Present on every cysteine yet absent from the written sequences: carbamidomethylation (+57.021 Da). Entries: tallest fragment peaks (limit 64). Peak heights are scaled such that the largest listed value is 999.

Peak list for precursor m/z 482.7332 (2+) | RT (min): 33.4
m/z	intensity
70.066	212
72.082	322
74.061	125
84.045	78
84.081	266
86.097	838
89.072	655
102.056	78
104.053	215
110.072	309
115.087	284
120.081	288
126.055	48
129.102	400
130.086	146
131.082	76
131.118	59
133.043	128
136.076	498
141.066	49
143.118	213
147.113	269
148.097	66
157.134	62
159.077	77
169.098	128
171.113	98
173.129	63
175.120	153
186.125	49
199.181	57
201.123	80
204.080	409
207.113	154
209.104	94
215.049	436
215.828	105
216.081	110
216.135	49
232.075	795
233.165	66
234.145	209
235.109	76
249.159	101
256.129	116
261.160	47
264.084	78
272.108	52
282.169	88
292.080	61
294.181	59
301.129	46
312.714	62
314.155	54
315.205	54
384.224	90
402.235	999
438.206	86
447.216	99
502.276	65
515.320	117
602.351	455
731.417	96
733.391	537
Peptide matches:
1. ACMSLPASK (firm)
Modified residues: only the fixed ones
Formula: C39H69N11O13S2
Calculated monoisotopic mass: 963.4518 Da
Precursor error: +0.1 ppm
Bond coverage: 7 of 8
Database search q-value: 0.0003
Protein: chorismate synthase (Esi_0031_0082, D8LKW5)
Taxon: Ectocarpus siliculosus
Residues the ladder does not order: P6-A7
Marked peaks:
70.066	immonium P
84.081	immonium K-NH3
86.097	immonium L/I
104.053	immonium M
129.102	y1-H2O
130.086	y1-NH3
131.082	int(AS-CO)
133.043	immonium C(cam)
141.066	int(AS-H2O)
147.113	y1
159.077	int(AS)
169.098	int(PA)
173.129	int(SL-CO)
201.123	int(SL)
204.080	a2
216.135	y2-H2O
232.075	b2
234.145	y2
249.159	y5-H2O²⁺
256.129	int(PAS)
264.084	int(CM-CO)
292.080	int(CM)
384.224	y4-H2O
402.235	y4
438.206	y8-H2O²⁺
447.216	y8²⁺
515.320	y5
602.351	y6
733.391	y7

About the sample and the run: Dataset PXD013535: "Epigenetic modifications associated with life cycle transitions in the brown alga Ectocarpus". The sample material stems from Ectocarpus siliculosus. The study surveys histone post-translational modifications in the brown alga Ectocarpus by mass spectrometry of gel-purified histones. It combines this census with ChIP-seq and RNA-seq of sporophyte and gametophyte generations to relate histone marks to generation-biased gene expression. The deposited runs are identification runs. Recorded for this sample: strain: Ec32; material: histones from isolated nuclei; extract: acid-extracted histones, SDS-PAGE gel band, protease digest. The protease here was trypsin. The measurements used Q Exactive HF-X as the mass spectrometer and HCD for fragmentation.